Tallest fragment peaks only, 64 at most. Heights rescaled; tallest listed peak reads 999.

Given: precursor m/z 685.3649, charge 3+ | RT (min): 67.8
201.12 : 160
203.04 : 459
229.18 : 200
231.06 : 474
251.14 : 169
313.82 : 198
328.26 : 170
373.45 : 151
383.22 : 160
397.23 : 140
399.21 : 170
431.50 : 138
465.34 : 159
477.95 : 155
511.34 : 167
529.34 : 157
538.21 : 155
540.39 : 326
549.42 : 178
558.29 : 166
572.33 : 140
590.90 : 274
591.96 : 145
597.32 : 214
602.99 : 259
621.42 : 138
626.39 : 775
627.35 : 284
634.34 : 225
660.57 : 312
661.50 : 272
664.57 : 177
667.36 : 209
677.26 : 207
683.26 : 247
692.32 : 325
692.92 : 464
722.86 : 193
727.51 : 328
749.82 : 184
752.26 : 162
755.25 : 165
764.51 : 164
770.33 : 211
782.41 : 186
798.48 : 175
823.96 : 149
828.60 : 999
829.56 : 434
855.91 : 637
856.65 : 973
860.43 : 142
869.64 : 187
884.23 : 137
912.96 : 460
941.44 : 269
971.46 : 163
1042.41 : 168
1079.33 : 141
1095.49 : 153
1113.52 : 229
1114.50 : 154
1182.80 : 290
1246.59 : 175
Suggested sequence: DDIDVLHGM(ox)TLTTPVGLIK
Confidence: 0.99
PTMs: oxidation on M9 | Molecular formula: C90H152N22O30S | Calculated monoisotopic mass: 2053.0765 Da | Error: -1.8 ppm | Matched intensity: 43% | Backbone bonds with an ion: 12 of 18 | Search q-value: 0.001 | Measured neutral mass: 2053.073 Da | Residues the ladder does not order: G8-T10, V15-G16, L17-K19
Peaks accounted for: y(3) (373.45) | y(5) (529.34) | y(6) (626.39) | y(6)^2+ (313.82) | y(7) (727.51) | y(8) (828.60) | y(12) (1246.59) | y(13)^2+ (692.32) | y(15)^2+ (798.48) | y(16)^2+ (855.91) | y(17)^2+ (912.96) | b(2) (231.06) | b(5) (558.29) | b(10) (1113.52) | b(12)^2+ (664.57) | y(5)-H2O (511.34) | b(10)-H2O (1095.49) | a(2) (203.04) | y(6) M+1 (627.35) | y(8) M+1 (829.56) | b(10) M+1 (1114.50)

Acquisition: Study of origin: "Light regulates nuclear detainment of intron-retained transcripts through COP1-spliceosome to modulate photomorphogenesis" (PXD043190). Sample organism: Arabidopsis thaliana. Experimental condition: genotype: DCS6 overexpression (YFP tag); treatment: immunoprecipitation bait DCS6 (YFP tag). The proteins were cleaved with trypsin. Instrument: Orbitrap Fusion; fragmentation: HCD. Fragments were measured at unit resolution, so match them within 0.5 m/z.